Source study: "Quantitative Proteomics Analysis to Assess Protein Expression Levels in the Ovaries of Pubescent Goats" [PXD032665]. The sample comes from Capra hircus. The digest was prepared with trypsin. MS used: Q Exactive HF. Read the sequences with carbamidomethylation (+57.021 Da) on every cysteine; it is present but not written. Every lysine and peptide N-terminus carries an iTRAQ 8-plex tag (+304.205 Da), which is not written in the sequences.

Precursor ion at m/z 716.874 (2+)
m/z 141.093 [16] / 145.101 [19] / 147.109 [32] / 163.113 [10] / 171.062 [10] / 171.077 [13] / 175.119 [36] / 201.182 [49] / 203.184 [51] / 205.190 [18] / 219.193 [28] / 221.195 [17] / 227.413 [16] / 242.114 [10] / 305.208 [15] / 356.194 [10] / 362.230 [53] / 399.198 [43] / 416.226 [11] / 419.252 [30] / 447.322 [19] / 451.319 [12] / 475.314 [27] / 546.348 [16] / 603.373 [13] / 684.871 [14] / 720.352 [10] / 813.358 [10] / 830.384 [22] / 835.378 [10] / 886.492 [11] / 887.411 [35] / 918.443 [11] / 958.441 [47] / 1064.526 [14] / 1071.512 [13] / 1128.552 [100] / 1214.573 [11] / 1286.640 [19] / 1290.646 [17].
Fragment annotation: 175.119 y1 +R, 416.226 y4 +P[Oxidation]GA, 830.384 y8, 887.411 y9 +G, 958.441 y10 +A, 1071.512 y11 +L, 362.230 b1 +G, 475.314 b2 +L, 546.348 b3 +A, 603.373 b4 +G, 886.492 b7 +P[Oxidation]P[Oxidation]G, 399.198 y4-NH3, 813.358 y8-NH3, 447.322 a2, 242.114 int. AGP[Oxidation]
Likeliest peptide: GLAGP[Oxidation]P[Oxidation]GMP[Oxidation]GAR
Posterior probability: 0.65
Runners-up: GLAGPP[Oxidation]GM[Oxidation]P[Oxidation]GAR (0.10)
Same sequence; the site is what is uncertain.